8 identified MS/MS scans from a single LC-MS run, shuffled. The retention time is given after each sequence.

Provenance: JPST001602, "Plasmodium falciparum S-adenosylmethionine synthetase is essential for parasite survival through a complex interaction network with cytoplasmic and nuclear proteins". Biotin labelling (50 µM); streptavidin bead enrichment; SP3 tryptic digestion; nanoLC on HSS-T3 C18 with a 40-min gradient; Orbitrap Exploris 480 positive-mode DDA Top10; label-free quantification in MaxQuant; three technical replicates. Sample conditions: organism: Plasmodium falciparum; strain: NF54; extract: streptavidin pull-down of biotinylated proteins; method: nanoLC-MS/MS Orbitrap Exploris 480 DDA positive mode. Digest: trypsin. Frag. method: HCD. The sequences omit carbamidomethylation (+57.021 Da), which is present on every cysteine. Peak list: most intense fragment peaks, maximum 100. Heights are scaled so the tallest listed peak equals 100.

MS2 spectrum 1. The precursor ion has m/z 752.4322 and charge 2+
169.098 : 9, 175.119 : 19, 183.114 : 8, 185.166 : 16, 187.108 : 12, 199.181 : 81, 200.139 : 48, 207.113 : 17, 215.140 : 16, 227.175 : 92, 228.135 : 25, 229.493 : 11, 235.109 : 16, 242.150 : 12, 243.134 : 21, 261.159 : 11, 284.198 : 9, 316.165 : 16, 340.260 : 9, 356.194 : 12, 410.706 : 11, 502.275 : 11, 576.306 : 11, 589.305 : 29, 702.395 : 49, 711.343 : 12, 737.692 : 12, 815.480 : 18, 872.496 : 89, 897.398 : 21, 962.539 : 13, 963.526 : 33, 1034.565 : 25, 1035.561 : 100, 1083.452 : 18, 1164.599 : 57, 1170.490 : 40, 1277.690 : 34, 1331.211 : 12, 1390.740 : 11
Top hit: ILLEYGILSQAQR - 99%
Fragment assignments: 175.119 (y_1) | 199.181 (a_2) | 215.140 (LE-CO internal) | 227.175 (b_2) | 243.134 (LE internal) | 284.198 (GIL internal) | 340.260 (b_3) | 502.275 (y_4) | 589.305 (y_5) | 702.395 (y_6) | 815.480 (y_7) | 872.496 (y_8) | 1035.561 (y_9) | 1164.599 (y_10) | 1277.690 (y_11)
RT: 35.3 min

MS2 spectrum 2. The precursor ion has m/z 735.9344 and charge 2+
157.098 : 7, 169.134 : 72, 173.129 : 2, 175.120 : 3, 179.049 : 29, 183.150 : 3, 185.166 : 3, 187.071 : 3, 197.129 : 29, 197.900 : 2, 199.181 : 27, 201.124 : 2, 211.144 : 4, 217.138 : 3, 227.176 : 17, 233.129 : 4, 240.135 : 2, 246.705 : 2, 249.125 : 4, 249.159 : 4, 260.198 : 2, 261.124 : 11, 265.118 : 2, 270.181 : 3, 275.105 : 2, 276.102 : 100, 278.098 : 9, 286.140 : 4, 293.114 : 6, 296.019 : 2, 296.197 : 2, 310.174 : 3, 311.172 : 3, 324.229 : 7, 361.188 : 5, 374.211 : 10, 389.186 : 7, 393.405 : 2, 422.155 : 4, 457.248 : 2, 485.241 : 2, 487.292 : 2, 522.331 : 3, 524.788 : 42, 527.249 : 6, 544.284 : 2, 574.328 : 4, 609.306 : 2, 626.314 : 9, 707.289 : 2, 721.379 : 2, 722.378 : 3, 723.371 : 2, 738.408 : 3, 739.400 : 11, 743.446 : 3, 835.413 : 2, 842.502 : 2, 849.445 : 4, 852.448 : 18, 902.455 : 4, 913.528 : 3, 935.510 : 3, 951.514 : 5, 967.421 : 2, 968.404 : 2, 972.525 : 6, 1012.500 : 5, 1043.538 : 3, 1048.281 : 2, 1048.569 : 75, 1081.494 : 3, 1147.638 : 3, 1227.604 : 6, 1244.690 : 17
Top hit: ILPVPVNSEVLYK - 99%
Fragment assignments: 199.181 (a_2) | 227.176 (b_2) | 296.197 (VPV internal) | 310.174 (y_2) | 311.172 (PVN internal) | 324.229 (b_3) | 522.331 (y_4) | 524.788 (y_9++) | 527.249 (PVNSE internal) | 574.328 (y_10++) | 626.314 (PVNSEV internal) | 721.379 (y_6-NH3) | 738.408 (y_6) | 852.448 (y_7) | 951.514 (y_8) | 1048.569 (y_9) | 1147.638 (y_10) | 1244.690 (y_11)
RT: 34.5 min

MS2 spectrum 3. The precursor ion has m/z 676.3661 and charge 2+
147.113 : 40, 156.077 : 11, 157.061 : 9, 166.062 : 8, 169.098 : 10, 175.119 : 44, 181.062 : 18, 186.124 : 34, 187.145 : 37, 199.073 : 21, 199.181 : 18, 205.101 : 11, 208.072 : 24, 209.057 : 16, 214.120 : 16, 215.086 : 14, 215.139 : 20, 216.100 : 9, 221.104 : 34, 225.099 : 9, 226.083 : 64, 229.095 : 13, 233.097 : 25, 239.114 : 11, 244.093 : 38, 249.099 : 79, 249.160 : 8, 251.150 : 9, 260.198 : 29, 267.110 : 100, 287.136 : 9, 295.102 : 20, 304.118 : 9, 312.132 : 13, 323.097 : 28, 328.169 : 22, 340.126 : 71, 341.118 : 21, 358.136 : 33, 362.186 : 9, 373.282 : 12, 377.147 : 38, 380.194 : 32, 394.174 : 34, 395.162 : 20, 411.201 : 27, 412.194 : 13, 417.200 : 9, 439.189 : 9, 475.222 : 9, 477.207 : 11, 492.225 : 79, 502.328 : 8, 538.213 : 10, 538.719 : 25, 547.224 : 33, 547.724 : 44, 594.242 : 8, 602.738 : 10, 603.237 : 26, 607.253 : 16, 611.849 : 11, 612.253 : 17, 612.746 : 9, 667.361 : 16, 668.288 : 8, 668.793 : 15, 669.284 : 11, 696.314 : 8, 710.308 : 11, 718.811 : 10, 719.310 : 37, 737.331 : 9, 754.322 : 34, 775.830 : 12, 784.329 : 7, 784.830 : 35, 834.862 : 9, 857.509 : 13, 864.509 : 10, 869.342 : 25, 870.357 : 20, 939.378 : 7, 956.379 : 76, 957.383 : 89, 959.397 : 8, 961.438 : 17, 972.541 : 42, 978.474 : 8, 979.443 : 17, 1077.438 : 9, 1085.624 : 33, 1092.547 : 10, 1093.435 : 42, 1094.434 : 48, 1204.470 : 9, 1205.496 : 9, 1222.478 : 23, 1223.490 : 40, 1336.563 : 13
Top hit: EHLN[Deamidated]NQLEILK - 95%
Fragment assignments: 147.113 (y_1) | 239.114 (a_2) | 249.099 (b_2-H2O) | 260.198 (y_2) | 267.110 (b_2) | 358.136 (N[Deamidated]NQ internal) | 362.186 (b_3-H2O) | 373.282 (y_3) | 380.194 (b_3) | 417.200 (b_7-NH3++) | 477.207 (b_4-H2O) | 502.328 (y_4) | 611.849 (y_10++) | 667.361 (parent-H2O++) | 719.310 (b_6-H2O) | 737.331 (b_6) | 857.509 (y_7) | 961.438 (b_8-H2O) | 972.541 (y_8) | 979.443 (b_8) | 1085.624 (y_9) | 1092.547 (b_9)
RT: 26.8 min

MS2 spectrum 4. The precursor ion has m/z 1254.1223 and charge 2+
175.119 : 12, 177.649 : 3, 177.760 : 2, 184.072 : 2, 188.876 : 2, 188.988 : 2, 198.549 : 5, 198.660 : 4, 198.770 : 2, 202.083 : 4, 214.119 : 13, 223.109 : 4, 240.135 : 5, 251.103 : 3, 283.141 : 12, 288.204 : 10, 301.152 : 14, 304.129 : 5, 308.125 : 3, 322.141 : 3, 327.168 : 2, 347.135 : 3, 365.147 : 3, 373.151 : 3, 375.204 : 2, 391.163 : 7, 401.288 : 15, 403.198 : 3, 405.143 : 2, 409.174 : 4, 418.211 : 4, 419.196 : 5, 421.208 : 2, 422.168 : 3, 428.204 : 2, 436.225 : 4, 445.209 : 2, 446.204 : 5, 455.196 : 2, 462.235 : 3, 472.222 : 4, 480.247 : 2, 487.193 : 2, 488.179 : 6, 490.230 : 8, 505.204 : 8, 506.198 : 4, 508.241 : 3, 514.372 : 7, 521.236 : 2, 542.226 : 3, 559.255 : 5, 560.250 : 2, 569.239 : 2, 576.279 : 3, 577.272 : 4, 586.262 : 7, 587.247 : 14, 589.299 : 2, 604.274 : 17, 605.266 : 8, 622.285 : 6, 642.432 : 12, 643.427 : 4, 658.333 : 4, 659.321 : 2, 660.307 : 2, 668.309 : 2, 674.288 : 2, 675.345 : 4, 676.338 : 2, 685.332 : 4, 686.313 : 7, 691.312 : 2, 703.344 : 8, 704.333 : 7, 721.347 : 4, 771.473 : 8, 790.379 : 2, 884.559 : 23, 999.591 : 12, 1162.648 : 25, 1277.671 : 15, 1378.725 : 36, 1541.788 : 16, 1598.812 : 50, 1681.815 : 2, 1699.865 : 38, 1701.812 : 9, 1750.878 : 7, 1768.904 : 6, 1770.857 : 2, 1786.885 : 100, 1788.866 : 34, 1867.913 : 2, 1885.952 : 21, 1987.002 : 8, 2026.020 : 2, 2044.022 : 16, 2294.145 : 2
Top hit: VNSYGTVSTGYTDYDLEQIILR - 99%
Fragment assignments: 175.119 (y_1) | 184.072 (NS-H2O internal) | 202.083 (NS internal) | 214.119 (b_2) | 223.109 (SY-CO internal) | 251.103 (SY internal) | 283.141 (b_3-H2O) | 288.204 (y_2) | 301.152 (b_3) | 304.129 (YGT-H2O internal) | 308.125 (SYG internal) | 322.141 (YGT internal) | 347.135 (NSY-H2O internal) | 365.147 (NSY internal) | 401.288 (y_3) | 409.174 (SYGT internal) | 421.208 (YGTV internal) | 422.168 (NSYG internal) | 446.204 (b_4-H2O) | 514.372 (y_4) | 521.236 (b_5) | 604.274 (b_6-H2O) | 622.285 (b_6) | 642.432 (y_5) | 703.344 (b_7-H2O) | 704.333 (b_7-NH3) | 721.347 (b_7) | 771.473 (y_6) | 790.379 (b_8-H2O) | 884.559 (y_7) | 999.591 (y_8) | 1162.648 (y_9) | 1277.671 (y_10) | 1378.725 (y_11) | 1541.788 (y_12) | 1598.812 (y_13) | 1699.865 (y_14) | 1786.885 (y_15) | 1885.952 (y_16) | 1987.002 (y_17) | 2026.020 (y_18-H2O) | 2044.022 (y_18) | 2294.145 (y_20)
RT: 39.8 min

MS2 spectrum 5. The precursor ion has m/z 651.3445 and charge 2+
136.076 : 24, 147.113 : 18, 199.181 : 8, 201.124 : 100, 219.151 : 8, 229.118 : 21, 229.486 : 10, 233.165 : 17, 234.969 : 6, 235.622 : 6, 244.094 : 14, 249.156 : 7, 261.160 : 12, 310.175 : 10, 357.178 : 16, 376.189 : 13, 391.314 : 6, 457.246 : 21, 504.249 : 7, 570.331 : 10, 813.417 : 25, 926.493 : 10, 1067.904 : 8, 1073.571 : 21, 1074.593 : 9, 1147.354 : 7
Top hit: DIFINEIFYK - 99%
Fragment assignments: 136.076 (Imm-Y) | 147.113 (y_1) | 201.124 (a_2) | 229.118 (b_2) | 233.165 (IF-CO internal) | 244.094 (NE internal) | 261.160 (IF internal) | 310.175 (y_2) | 357.178 (INE internal) | 376.189 (b_3) | 457.246 (y_3) | 504.249 (FINE internal) | 570.331 (y_4) | 813.417 (y_6) | 926.493 (y_7) | 1073.571 (y_8)
RT: 40.1 min

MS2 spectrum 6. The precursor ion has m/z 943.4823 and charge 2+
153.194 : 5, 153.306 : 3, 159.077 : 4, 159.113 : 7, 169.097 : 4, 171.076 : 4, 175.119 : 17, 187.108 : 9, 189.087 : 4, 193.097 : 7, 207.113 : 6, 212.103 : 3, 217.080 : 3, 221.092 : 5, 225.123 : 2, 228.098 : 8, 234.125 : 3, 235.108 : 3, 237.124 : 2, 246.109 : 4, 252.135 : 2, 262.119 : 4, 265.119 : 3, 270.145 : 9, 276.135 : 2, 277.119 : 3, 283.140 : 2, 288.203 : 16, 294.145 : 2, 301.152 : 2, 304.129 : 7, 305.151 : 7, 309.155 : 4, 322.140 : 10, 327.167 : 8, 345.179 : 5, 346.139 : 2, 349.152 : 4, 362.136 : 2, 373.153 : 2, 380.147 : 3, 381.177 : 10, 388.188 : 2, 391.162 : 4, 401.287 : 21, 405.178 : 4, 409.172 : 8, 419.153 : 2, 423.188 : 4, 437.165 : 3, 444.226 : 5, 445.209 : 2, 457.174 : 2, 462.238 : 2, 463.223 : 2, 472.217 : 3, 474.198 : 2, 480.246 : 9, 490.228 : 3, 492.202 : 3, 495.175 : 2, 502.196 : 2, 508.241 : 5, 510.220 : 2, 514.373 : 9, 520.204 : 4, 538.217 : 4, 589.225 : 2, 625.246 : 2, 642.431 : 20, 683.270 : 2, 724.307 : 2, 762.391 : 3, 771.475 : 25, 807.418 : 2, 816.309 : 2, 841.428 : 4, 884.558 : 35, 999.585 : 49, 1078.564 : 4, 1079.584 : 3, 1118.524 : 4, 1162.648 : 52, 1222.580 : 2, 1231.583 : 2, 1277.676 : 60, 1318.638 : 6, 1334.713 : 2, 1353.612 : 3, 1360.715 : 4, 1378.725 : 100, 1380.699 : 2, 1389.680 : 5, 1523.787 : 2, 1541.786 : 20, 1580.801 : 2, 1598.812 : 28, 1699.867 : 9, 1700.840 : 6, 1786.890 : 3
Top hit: VSTGYTDYDLEQIILR - 99%
Fragment assignments: 159.077 (TG internal) | 159.113 (a_2) | 169.097 (b_2-H2O) | 171.076 (ST-H2O internal) | 175.119 (y_1) | 187.108 (b_2) | 189.087 (ST internal) | 193.097 (GY-CO internal) | 217.080 (TD internal) | 221.092 (GY internal) | 228.098 (STG-H2O internal) | 237.124 (YT-CO internal) | 246.109 (STG internal) | 265.119 (YT internal) | 270.145 (b_3-H2O) | 288.203 (y_2) | 304.129 (TGY-H2O internal) | 322.140 (TGY internal) | 327.167 (b_4-H2O) | 345.179 (b_4) | 362.136 (YTD-H2O internal) | 380.147 (YTD internal) | 401.287 (y_3) | 409.172 (STGY internal) | 423.188 (TGYT internal) | 437.165 (GYTD internal) | 480.246 (a_5) | 490.228 (b_5-H2O) | 495.175 (TDYD internal) | 508.241 (b_5) | 514.373 (y_4) | 642.431 (y_5) | 762.391 (y_12-H2O++) | 771.475 (y_6) | 841.428 (y_14-H2O++) | 884.558 (y_7) | 999.585 (y_8) | 1162.648 (y_9) | 1277.676 (y_10) | 1360.715 (y_11-H2O) | 1378.725 (y_11) | 1523.787 (y_12-H2O) | 1541.786 (y_12) | 1580.801 (y_13-H2O) | 1598.812 (y_13) | 1699.867 (y_14) | 1786.890 (y_15)
RT: 38.8 min

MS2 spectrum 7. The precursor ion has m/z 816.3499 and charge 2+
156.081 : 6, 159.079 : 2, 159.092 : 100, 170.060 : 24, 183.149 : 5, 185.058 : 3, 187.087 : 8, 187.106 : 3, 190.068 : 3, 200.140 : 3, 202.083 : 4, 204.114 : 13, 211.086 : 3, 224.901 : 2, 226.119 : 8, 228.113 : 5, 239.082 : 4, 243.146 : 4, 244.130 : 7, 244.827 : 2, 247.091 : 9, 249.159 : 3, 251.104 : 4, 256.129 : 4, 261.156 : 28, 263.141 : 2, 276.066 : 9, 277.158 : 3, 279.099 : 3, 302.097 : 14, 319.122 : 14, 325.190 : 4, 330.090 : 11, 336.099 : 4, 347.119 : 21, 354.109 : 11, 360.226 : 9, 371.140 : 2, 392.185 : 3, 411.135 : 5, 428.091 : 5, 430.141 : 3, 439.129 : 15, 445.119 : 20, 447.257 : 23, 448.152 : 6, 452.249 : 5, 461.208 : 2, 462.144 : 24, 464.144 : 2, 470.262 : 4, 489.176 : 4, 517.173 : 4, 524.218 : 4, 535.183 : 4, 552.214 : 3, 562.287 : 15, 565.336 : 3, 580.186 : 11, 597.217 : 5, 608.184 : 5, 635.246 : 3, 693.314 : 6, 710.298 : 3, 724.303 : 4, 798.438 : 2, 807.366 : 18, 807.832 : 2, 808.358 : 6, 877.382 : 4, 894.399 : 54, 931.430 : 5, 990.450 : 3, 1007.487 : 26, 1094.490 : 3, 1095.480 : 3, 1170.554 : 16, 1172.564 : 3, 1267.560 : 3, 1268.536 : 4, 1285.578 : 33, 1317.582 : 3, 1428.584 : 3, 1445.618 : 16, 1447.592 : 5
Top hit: WCDYLSNMDSVNK - 99%
Fragment assignments: 159.092 (Imm-W) | 202.083 (SN internal) | 243.146 (y_2-H2O) | 244.130 (y_2-NH3) | 249.159 (YL-CO internal) | 251.104 (DY-CO internal) | 261.156 (y_2) | 276.066 (CD internal) | 277.158 (YL internal) | 279.099 (DY internal) | 319.122 (a_2) | 347.119 (b_2) | 360.226 (y_3) | 392.185 (DYL internal) | 439.129 (CDY internal) | 447.257 (y_4) | 448.152 (SNMD internal) | 462.144 (b_3) | 552.214 (CDYL internal) | 562.287 (y_5) | 693.314 (y_6) | 807.366 (y_7) | 807.832 (parent-NH3++) | 877.382 (y_8-NH3) | 894.399 (y_8) | 990.450 (y_9-NH3) | 1007.487 (y_9) | 1170.554 (y_10) | 1267.560 (y_11-H2O) | 1268.536 (y_11-NH3) | 1285.578 (y_11) | 1428.584 (y_12-NH3) | 1445.618 (y_12)
RT: 29.4 min

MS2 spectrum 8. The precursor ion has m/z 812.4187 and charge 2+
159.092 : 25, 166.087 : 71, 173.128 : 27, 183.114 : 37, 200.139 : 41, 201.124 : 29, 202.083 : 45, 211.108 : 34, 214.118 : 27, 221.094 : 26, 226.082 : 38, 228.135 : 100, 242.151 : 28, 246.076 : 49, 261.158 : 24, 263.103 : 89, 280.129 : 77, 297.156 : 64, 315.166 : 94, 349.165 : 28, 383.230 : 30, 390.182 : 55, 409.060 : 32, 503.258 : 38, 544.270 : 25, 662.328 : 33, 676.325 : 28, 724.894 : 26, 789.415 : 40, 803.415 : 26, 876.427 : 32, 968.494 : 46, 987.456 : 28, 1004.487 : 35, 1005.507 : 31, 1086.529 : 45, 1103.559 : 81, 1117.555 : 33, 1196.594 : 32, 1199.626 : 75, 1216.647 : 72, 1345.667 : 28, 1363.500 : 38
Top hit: LNSLNNPHNVLQNF - 99%
Fragment assignments: 166.087 (y_1) | 173.128 (SL-CO internal) | 183.114 (SL-H2O internal) | 200.139 (a_2) | 201.124 (SL internal) | 202.083 (NS internal) | 211.108 (b_2-NH3) | 214.118 (NV internal) | 228.135 (b_2) | 242.151 (LQ internal) | 263.103 (y_2-NH3) | 280.129 (y_2) | 297.156 (b_3-H2O) | 315.166 (b_3) | 349.165 (NPH internal) | 803.415 (parent-H2O++) | 968.494 (y_8) | 987.456 (b_9-NH3) | 1004.487 (b_9) | 1086.529 (b_10-NH3) | 1103.559 (b_10) | 1196.594 (y_10) | 1199.626 (b_11-NH3) | 1216.647 (b_11)
RT: 31.9 min